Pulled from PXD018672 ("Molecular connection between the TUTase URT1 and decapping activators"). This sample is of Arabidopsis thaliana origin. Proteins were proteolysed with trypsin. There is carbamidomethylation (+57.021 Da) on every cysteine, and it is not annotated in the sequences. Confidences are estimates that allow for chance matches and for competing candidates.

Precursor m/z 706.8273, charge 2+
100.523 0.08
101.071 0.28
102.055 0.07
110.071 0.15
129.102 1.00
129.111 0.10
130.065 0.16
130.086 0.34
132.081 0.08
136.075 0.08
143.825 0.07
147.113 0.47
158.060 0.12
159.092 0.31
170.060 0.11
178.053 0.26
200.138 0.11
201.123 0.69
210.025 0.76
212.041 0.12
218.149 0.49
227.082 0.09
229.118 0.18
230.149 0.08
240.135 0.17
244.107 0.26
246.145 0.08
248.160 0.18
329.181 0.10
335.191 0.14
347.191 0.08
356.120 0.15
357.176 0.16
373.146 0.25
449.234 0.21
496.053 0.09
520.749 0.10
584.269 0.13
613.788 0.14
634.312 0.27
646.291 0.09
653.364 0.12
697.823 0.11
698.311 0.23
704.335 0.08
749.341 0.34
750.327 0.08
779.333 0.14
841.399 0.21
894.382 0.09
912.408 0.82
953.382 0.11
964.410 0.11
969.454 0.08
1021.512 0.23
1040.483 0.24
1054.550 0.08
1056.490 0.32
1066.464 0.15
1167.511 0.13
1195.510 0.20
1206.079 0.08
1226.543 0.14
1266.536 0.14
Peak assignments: {"imm. Q": 101.071, "imm. E": 102.055, "y1-H2O": 129.102, "y1-NH3": 130.086, "imm. Y": 136.075, "y1": 147.113, "imm. W": 159.092, "y2-H2O": 230.149, "b2": 244.107, "y2": 248.160, "y3": 335.191, "b3": 373.146, "y5": 449.234, "y10(2+)": 520.749, "y12(2+)": 613.788, "y7": 634.312, "b5-H2O": 646.291, "precursor-H2O(2+)": 697.823, "precursor-NH3(2+)": 698.311, "y8": 749.341, "b6": 779.333, "y9-H2O": 894.382, "y9": 912.408, "b8": 964.410, "y10": 1040.483, "y12": 1226.543, "b12": 1266.536}
Candidate: WGEKYDGQGGSTK - 0.99
Elemental formula: C61H89N17O22
Calculated monoisotopic mass: 1411.6368 Da
Precursor mass error: +2.3 ppm
Share of listed intensity explained: 51%
Residues whose order the peaks leave open: G7-Q8